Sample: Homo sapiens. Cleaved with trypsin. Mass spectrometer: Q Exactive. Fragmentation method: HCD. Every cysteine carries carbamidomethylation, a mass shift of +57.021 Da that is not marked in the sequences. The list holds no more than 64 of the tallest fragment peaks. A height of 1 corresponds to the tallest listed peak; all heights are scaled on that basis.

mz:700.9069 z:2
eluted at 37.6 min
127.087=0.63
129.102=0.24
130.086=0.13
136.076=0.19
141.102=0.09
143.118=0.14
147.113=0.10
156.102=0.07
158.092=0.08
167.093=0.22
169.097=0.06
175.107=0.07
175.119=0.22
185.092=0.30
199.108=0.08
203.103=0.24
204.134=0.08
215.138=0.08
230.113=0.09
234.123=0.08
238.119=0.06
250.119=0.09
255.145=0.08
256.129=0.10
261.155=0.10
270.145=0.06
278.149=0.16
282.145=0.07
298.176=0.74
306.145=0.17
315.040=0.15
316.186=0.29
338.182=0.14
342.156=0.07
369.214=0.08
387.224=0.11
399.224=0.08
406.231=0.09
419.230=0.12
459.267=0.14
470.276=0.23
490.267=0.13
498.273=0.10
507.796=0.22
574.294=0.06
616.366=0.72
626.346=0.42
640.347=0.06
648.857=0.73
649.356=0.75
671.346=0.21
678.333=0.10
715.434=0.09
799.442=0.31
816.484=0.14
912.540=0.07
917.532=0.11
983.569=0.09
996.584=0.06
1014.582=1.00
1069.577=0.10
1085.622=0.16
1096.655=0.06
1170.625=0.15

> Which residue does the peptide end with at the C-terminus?
K (lysine).

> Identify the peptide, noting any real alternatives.
  TTLAPTTVPITSAK (confident)

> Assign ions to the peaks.
y1-H2O 129.102, y1-NH3 130.086, int AP-CO 141.102, y1 147.113, int AP 169.097, a2 175.107, b2-H2O 185.092, int PT 199.108, b2 203.103, int TL 215.138, int APT 270.145, b3-H2O 298.176, b3 316.186, b4-H2O 369.214, b4 387.224, int PTTV 399.224, y4 406.231, y9(2+) 459.267, y10(2+) 507.796, y6 616.366, y7 715.434, y8 816.484, y9 917.532, y10 1014.582, y11 1085.622

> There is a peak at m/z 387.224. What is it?
The peak at m/z 387.224 is b4: the first 4 residues (TTLA), charge 1+.

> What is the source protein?
Beta-crystallin B1 (CRYBB1, P53674), residues 37 to 50.

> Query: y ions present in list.
y1, y4, y6, y7, y8, y9, y10 and y11.

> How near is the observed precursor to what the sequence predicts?
The error is +5.0 ppm relative to the theoretical m/z of 700.9034.